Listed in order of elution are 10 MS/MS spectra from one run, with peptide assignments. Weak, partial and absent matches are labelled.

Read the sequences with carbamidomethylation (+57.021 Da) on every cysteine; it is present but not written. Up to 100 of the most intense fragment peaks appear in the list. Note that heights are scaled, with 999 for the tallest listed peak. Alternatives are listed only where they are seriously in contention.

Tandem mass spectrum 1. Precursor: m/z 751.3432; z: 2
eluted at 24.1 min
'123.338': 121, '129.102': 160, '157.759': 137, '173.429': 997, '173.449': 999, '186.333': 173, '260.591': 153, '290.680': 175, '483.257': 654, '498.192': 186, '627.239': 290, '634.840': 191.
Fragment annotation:
mz,ion
498.192,b(5)
627.239,b(6) +E
129.102,y(1)-H2O
Assignment: SSDAHELGEGDEKK [60%] / other [40%]

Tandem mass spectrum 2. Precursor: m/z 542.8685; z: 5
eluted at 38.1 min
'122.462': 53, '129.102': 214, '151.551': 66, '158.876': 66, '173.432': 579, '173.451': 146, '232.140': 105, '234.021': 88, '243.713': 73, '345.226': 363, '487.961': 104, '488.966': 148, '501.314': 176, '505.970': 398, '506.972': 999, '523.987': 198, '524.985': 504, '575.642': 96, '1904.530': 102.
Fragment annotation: none made
Assignment: no peptide assigned

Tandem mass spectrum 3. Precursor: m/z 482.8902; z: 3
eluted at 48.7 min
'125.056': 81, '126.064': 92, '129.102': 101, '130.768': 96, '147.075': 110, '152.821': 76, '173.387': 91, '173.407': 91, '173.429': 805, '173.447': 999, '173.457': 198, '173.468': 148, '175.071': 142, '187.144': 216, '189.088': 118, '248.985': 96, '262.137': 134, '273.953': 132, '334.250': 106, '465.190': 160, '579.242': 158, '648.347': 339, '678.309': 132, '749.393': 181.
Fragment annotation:
mz,ion
262.137,y(2) +DK
579.242,y(5) +MGE
678.309,y(6) +V
175.071,b(2) +SS
129.102,y(1)-H2O
147.075,a(2)
Assignment: SSEGSALHVMGEDK [90%]
Molecular formula: C58H95N17O24S; Calculated mass: 1445.6457 Da; Residues whose order the peaks leave open: E3-H8, M10-E12, D13-K14

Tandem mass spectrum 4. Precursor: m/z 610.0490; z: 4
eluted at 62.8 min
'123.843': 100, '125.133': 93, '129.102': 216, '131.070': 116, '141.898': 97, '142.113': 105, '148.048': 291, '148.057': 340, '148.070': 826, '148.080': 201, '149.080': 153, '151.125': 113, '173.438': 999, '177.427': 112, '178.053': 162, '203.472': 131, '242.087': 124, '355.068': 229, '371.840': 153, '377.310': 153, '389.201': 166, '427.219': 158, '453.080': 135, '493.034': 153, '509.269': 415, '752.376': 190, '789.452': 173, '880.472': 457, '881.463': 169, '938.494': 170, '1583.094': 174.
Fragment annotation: none made
Assignment: unassigned

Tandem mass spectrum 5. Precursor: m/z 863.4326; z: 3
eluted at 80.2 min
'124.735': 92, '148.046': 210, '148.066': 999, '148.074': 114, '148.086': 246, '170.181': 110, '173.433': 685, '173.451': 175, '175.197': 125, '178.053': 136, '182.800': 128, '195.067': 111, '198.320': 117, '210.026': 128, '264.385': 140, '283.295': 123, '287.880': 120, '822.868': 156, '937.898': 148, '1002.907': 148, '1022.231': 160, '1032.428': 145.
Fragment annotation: none made
Assignment: no confident match

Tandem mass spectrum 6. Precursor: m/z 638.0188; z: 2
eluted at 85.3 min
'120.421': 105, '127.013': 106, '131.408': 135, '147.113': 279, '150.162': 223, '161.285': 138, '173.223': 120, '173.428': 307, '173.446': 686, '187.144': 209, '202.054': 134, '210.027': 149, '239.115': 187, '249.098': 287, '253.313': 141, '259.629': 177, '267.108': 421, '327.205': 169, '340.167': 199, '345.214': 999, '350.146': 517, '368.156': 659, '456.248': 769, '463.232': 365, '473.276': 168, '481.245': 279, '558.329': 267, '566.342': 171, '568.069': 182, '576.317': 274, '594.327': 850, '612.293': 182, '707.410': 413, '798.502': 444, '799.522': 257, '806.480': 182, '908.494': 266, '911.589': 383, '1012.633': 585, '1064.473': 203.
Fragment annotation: none made
Assignment: unassigned

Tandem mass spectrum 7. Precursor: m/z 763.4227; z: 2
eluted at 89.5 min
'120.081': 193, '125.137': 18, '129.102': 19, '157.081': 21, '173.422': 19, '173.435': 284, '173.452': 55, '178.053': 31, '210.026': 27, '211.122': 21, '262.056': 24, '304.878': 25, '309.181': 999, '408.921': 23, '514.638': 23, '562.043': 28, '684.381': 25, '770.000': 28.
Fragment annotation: none made
Assignment: no confident match

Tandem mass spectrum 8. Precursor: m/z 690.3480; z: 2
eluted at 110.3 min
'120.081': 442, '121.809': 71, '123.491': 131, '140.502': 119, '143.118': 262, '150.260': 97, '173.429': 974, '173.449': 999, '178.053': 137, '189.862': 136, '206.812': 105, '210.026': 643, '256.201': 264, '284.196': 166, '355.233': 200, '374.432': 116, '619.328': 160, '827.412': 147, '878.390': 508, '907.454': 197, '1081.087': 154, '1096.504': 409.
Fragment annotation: none made
Assignment: no peptide assigned

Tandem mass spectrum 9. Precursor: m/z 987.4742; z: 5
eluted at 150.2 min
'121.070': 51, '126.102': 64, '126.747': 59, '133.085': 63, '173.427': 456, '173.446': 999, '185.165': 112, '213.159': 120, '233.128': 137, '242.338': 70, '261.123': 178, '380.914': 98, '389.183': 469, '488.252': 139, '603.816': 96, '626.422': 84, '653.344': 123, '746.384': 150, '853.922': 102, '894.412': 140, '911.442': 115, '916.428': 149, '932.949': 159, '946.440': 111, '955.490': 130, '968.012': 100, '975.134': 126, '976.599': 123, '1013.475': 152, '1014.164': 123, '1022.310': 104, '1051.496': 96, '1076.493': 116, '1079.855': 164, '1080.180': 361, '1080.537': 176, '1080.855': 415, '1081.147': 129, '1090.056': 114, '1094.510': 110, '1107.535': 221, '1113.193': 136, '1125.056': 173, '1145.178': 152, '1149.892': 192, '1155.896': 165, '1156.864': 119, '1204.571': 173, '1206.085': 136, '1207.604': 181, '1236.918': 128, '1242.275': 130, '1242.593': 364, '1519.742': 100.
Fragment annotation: none made
Assignment: no reliable match

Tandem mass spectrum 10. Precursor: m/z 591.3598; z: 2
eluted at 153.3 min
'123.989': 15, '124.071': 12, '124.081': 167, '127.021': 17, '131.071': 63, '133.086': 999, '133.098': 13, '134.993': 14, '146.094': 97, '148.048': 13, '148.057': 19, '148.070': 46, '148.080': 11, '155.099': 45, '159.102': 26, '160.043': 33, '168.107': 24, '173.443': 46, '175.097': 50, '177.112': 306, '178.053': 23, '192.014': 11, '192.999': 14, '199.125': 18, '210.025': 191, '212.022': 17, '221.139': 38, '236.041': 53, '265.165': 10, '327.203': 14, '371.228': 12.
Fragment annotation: none made
Assignment: unassigned

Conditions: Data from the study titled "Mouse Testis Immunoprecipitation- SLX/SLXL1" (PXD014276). Sample from Mus musculus. The digestion used trypsin. Fragmentation technique: HCD.